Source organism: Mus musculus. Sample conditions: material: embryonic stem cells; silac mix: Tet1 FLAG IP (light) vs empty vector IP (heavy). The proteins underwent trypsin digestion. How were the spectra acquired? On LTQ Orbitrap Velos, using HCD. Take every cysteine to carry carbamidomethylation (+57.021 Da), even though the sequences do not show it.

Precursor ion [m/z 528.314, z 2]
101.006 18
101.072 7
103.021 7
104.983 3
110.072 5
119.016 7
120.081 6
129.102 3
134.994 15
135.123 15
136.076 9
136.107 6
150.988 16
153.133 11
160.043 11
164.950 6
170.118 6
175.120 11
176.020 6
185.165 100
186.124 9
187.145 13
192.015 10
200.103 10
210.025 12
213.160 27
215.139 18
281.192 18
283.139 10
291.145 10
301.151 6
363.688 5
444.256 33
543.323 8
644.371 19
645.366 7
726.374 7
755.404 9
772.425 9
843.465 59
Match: VIAQTVYGAK[Label:13C(6)] - 99%
Monoisotopic mass: 1054.6118 Da
Explained intensity: 63%
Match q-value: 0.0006
Protein's organism: Mus musculus
Measured neutral mass: 1054.613 Da
Order not fixed by the main ion series: V1-I2, G8-A9
Fragment ions: Imm-Q 101.072, y1-H2O 135.123, Imm-Y 136.076, y1-NH3 136.107, y1 153.133, a2 185.165, internal AQ 200.103, b2 213.160, y3 281.192, internal AQT-H2O 283.139, internal AQT 301.151, y4 444.256, y5 543.323, y6 644.371, y7-NH3 755.404, y7 772.425, y8 843.465